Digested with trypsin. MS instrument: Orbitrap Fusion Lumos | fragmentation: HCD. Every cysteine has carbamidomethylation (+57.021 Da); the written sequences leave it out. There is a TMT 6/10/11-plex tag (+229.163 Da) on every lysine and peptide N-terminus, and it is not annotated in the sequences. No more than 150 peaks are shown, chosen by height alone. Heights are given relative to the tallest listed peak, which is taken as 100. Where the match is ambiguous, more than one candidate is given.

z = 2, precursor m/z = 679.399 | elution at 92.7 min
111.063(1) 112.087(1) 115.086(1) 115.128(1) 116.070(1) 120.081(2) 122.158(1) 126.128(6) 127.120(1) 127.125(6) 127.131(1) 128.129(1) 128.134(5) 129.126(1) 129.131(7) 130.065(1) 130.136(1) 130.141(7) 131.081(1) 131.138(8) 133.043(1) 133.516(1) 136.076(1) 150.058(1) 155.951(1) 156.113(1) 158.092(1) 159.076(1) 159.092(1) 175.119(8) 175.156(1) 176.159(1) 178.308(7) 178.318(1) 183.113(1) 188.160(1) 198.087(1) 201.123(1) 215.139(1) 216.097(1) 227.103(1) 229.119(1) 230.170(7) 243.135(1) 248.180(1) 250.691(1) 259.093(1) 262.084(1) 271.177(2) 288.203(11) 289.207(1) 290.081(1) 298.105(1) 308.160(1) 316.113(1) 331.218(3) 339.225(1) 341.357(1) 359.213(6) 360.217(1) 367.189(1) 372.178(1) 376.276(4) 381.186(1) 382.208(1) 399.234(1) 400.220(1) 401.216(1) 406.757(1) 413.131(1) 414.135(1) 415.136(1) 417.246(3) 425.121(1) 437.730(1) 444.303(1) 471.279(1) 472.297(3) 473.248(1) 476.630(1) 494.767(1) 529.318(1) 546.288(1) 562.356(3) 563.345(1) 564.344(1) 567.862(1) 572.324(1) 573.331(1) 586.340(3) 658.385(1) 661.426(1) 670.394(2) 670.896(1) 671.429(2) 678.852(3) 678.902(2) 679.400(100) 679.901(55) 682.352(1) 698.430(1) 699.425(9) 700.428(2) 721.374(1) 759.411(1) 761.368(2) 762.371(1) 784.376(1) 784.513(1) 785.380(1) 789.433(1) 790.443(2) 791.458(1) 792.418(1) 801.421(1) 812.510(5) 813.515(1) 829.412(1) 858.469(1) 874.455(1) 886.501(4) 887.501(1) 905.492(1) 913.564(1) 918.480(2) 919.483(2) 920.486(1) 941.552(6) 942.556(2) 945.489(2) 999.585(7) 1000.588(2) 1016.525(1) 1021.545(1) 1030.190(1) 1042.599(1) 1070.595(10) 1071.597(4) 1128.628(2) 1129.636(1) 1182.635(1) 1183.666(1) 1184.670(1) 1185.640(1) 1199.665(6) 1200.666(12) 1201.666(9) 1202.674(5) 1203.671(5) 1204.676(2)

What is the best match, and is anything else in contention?
ELGGLIEELR (confidence 0.99)

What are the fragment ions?
175.119 (y1), 288.203 (y2), 417.246 (y3), 546.288 (y4), 886.501 (y8), 999.585 (y9), 359.213 (b1), 472.297 (b2), 529.318 (b3), 586.340 (b4), 699.425 (b5), 812.510 (b6), 941.552 (b7), 1070.595 (b8), 158.092 (y1-NH3), 271.177 (y2-NH3), 399.234 (y3-H2O), 400.220 (y3-NH3), 331.218 (a1), 444.303 (a2), 671.429 (a5), 784.513 (a6), 1042.599 (a8), 670.394 (prec-H2O 2+), 679.400 (prec 2+), 215.139 (internal-IE-CO), 243.135 (internal-IE), 259.093 (internal-EE), 372.178 (internal-IEE), 112.087 (R-NH3 immonium), 230.170 (whole tag), 126.128 (reporter ion), 127.120 (reporter ion), 127.125 (reporter ion), 127.131 (reporter ion), 128.129 (reporter ion), 128.134 (reporter ion), 129.126 (reporter ion), 129.131 (reporter ion), 130.136 (reporter ion), 130.141 (reporter ion), 131.138 (reporter ion), 289.207 (y2 iso1), 360.217 (b1 iso1), 670.896 (prec-H2O 2+ iso1), 679.901 (prec 2+ iso1), 700.428 (b5 iso1), 813.515 (b6 iso1), 887.501 (y8 iso1), 942.556 (b7 iso1), 1000.588 (y9 iso1), 1071.597 (b8 iso1)

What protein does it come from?
(thale cress) hypothetical protein (AT9943_LOCUS15853, A0A7G2F515), residues 533 to 542 (other genes whose proteins hold it: 2).